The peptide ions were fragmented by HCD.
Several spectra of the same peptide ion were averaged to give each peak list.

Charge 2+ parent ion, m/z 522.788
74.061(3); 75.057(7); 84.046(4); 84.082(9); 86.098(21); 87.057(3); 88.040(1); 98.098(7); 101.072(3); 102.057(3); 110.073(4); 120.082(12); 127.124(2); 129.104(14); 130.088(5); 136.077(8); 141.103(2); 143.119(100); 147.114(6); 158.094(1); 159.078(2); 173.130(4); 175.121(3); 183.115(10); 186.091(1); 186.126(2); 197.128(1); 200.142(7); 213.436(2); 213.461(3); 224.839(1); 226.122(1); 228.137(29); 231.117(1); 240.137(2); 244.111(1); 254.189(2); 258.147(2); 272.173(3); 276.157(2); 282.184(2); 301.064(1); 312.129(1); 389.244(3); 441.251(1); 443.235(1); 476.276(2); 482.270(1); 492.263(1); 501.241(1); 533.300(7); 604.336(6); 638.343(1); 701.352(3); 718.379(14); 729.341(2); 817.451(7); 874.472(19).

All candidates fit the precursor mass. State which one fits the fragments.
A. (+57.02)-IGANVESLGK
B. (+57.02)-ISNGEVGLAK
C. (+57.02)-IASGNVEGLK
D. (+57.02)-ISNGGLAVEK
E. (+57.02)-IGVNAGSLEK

(E)
How many b and y ions does each candidate match? 5 for A, 3 for B, 2 for C, 4 for D and 11 for E.

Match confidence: confident
Peak identities: immonium E-H2O 84.046; immonium K-NH3 84.082; immonium L/I 86.098; immonium N 87.057; immonium E 102.057; y1-H2O 129.104; y1-NH3 130.088; a1 143.119; y1 147.114; int(NA-CO) 158.094; int(NA) 186.091; a2 200.142; b2 228.137; y2-H2O 258.147; y2 276.157; y3 389.244; b4 441.251; y4 476.276; y5 533.300; y6 604.336; y7-NH3 701.352; y7 718.379; y8 817.451; y9 874.472